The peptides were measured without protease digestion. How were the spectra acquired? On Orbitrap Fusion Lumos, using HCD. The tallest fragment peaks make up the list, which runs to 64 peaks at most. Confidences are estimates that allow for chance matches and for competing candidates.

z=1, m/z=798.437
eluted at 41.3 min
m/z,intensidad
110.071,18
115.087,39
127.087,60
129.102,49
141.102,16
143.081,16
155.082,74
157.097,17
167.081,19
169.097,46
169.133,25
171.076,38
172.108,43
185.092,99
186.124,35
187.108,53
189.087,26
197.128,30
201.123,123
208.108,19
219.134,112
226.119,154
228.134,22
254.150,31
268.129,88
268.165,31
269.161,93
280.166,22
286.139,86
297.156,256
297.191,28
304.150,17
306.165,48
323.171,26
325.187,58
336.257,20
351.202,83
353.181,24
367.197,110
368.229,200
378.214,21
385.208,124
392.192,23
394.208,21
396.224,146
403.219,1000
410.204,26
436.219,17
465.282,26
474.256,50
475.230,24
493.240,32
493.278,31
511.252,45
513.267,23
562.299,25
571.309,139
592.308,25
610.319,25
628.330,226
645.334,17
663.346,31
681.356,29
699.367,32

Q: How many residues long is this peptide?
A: The peptide has 9 residues.

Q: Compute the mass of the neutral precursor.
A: The calculation (m/z − 1.00728) × 1 returns 797.430 Da.

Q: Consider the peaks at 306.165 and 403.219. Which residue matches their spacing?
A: Between the peaks lies a gap of 97.054, matching proline (P), for which the residue mass is 97.053.

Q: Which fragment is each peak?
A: [(219.134, "y2+"), (306.165, "y3+"), (403.219, "y4+"), (474.256, "y5+"), (571.309, "y6+"), (628.330, "y7+"), (699.367, "y8+"), (228.134, "b3+"), (325.187, "b4+"), (396.224, "b5+"), (493.278, "b6+"), (681.356, "b8+"), (201.123, "y2-H2O+"), (385.208, "y4-H2O+"), (610.319, "y7-H2O+"), (378.214, "b5-H2O+"), (562.299, "b7-H2O+"), (663.346, "b8-H2O+"), (297.191, "a4+"), (368.229, "a5+"), (465.282, "a6+"), (127.087, "int GP-CO"), (141.102, "int PA-CO"), (155.082, "int GP"), (157.097, "int PS-CO"), (167.081, "int PS-H2O"), (169.097, "int PA"), (171.076, "int ST-H2O"), (185.092, "int PS"), (189.087, "int ST"), (226.119, "int AGP"), (268.129, "int PST-H2O"), (286.139, "int PST"), (297.156, "int AGPA"), (323.171, "int GPAP"), (353.181, "int PAPS")]

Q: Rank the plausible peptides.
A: VAGPAPSTV 99%

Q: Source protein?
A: Serine/threonine-protein kinase WNK1 (WNK1, Q9H4A3), residues 148 to 156.

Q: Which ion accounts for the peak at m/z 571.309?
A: Assignment for m/z 571.309: y6+, i.e. the last 6 residues (PAPSTV), charge 1+.